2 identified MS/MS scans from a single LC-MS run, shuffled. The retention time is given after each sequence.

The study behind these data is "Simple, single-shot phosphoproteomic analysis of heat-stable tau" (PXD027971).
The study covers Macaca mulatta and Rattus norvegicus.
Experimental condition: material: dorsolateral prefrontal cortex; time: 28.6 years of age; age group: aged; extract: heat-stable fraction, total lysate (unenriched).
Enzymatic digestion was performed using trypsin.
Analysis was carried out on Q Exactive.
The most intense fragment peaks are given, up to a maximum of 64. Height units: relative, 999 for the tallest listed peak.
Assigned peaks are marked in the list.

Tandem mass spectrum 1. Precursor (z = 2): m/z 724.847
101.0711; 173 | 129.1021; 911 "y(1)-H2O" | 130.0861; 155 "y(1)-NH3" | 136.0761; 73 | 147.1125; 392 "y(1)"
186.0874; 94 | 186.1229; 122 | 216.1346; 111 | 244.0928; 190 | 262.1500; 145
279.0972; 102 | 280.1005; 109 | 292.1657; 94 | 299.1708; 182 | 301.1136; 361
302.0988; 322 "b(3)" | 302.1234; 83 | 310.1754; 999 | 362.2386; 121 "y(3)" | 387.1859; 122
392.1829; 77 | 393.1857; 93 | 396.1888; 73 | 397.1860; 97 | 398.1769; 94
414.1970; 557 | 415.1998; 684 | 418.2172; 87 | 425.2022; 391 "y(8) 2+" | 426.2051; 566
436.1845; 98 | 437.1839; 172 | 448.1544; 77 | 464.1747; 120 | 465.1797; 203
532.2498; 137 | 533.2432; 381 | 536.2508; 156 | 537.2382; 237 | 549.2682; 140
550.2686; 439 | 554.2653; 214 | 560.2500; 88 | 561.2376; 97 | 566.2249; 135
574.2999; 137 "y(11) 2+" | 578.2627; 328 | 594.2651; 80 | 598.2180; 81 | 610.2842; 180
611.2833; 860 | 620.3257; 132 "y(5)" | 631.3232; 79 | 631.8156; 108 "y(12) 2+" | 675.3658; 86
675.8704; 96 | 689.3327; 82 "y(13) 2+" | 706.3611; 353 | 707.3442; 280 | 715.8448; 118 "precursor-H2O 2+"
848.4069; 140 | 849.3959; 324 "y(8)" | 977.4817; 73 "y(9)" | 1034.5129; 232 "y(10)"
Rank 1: ADDLGKGGN[+0.9840]EESKK
Confidence in the match: good
Recorded at 29.7 min

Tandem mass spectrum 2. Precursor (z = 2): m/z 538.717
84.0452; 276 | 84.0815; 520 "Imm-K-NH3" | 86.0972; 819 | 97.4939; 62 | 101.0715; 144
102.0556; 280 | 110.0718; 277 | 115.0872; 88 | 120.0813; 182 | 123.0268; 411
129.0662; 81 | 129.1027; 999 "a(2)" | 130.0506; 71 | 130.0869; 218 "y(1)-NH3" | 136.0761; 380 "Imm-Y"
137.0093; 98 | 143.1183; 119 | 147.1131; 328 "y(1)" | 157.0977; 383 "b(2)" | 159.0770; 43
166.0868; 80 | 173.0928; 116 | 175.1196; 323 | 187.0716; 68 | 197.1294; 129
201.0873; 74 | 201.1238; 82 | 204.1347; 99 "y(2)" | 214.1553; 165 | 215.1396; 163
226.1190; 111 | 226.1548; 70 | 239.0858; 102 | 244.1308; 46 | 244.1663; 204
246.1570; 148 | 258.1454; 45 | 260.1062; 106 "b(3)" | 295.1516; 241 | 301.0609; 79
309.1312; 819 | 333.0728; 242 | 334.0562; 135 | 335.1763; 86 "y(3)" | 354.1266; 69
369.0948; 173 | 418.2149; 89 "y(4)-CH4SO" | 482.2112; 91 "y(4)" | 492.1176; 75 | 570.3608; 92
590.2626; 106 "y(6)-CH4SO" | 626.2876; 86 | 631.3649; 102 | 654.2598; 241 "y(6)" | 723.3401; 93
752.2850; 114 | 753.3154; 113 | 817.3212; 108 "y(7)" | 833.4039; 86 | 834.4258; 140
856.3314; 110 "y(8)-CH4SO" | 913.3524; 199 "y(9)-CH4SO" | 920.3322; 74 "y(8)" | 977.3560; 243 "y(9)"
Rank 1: VGCYGDM[+15.9949]MGK
Confidence in the match: good
Runners-up: VGCYGDMM[+15.9949]GK, speculative
Positional isomers that this scan does not fully resolve.
Recorded at 51.0 min